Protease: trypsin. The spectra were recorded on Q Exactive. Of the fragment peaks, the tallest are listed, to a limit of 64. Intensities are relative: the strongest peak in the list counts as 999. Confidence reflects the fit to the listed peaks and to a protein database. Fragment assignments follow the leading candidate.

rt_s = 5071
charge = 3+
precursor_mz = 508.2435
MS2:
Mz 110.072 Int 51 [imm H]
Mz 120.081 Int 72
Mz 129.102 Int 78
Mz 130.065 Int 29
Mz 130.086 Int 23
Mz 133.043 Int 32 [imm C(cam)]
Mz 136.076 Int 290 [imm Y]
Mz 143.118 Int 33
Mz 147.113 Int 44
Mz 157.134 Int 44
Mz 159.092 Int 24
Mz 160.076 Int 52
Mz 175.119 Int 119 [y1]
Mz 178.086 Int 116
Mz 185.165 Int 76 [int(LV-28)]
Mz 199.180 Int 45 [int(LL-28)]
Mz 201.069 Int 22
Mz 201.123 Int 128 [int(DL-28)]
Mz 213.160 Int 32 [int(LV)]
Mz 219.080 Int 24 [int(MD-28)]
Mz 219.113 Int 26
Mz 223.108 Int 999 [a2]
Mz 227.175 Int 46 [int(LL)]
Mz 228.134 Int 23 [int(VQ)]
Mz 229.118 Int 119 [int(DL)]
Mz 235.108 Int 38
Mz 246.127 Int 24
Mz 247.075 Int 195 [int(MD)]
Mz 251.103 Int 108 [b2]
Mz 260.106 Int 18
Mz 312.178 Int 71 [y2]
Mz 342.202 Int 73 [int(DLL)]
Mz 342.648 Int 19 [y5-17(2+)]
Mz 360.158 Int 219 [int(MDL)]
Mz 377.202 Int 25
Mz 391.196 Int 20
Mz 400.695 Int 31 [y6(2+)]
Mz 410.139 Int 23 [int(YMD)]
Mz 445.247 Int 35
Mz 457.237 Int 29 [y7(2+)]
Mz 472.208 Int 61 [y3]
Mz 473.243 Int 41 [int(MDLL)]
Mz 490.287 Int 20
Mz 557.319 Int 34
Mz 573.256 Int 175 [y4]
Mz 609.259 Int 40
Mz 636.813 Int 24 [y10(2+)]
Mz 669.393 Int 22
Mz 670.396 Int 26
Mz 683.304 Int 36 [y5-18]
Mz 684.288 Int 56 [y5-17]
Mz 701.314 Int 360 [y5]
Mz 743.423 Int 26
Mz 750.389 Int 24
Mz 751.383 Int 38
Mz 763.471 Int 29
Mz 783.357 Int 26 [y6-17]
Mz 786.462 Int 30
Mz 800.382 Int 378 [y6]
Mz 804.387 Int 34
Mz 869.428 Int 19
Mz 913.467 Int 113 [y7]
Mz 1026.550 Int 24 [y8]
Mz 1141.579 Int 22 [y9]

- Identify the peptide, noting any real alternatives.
  1) SYMDLLVQTC[+57.0215]HR	almost certain, 99%

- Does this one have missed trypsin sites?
  Count: 0.

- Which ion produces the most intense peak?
  That peak, m/z 223.108, is a2: the first 2 residues (SY), charge 1+, minus CO.

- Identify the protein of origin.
  malate synthase (A0A8C4DS55), residues 316 to 327 (shared; other genes: 1).

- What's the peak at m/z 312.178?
  The annotation at m/z 312.178 is y2, which stands for the last 2 residues (HR), charge 1+.